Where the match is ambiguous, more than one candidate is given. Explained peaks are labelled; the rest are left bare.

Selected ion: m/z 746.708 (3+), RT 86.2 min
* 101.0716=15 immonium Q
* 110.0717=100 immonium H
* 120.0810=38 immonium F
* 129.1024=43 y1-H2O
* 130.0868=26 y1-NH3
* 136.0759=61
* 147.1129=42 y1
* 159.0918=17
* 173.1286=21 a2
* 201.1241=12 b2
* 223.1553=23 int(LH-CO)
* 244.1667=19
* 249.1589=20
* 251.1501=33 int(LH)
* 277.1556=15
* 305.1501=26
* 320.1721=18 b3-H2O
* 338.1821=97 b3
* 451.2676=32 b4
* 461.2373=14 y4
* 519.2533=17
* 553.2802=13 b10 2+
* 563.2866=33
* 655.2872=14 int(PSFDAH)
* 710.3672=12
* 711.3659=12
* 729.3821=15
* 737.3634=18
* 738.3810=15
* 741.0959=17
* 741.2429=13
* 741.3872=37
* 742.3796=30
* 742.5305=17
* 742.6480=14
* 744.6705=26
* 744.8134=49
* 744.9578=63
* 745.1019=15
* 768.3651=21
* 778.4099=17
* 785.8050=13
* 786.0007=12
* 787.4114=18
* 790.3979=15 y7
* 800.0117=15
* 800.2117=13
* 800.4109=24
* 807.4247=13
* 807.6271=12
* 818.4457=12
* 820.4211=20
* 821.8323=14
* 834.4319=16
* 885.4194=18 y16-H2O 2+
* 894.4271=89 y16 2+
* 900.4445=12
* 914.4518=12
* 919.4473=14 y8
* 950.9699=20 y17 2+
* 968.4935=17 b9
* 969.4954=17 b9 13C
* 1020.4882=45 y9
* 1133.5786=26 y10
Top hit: SLHLPSFDAHLTELTDDQAK (firm)
Monoisotopic mass: 2237.0964 Da
Intensity explained: 50%
Bonds covered: 10 of 19
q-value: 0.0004
Taxon: Mus musculus
Termini: one end was not made by the enzyme

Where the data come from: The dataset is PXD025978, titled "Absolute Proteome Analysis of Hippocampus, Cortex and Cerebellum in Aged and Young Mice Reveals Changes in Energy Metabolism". Origin (species): Mus musculus. Sample details: strain: C57BL/10J; extract: SDS lysate, MED FASP LysC and trypsin digest. Digestion enzyme: trypsin. The measurements used Q Exactive HF as the mass spectrometer and HCD for fragmentation.